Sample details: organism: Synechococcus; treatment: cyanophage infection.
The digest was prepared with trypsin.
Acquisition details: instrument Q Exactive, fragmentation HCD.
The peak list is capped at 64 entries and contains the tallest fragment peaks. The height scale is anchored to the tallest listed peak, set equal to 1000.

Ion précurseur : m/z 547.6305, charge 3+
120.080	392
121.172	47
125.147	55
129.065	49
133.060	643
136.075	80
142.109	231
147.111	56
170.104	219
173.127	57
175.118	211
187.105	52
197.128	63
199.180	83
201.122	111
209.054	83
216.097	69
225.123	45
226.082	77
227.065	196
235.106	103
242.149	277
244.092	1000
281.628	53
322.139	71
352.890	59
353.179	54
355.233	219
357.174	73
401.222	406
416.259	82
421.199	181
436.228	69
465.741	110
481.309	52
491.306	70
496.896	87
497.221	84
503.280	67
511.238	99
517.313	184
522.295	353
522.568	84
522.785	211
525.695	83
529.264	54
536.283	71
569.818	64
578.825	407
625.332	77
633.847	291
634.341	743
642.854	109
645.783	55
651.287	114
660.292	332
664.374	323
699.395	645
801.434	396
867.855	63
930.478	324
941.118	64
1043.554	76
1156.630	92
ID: DQLQLLEHFTAAVR (almost certain, 99%)
Mods: none | Formula: C73H117N21O22 | Calculated mass: 1639.8682 Da | Error: +0.9 ppm | Bond coverage: 10 of 13 | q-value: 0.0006 | Observed mass: 1639.870 Da | Order not fixed by the main ion series: D1-Q2, A11-V13
Fragment ions:
immonium F: 120.080
y1: 175.118
a2: 216.097
b2-H2O: 226.082
b2-NH3: 227.065
QL internal: 242.149
b2: 244.092
LQL internal: 355.233
b3: 357.174
y7++: 401.222
y4: 416.259
y8++: 465.741
y5: 517.313
y10-H2O++: 569.818
y10++: 578.825
y11-H2O++: 633.847
y11-NH3++: 634.341
y11++: 642.854
y6: 664.374
y12++: 699.395
y7: 801.434
y8: 930.478
y9: 1043.554
y10: 1156.630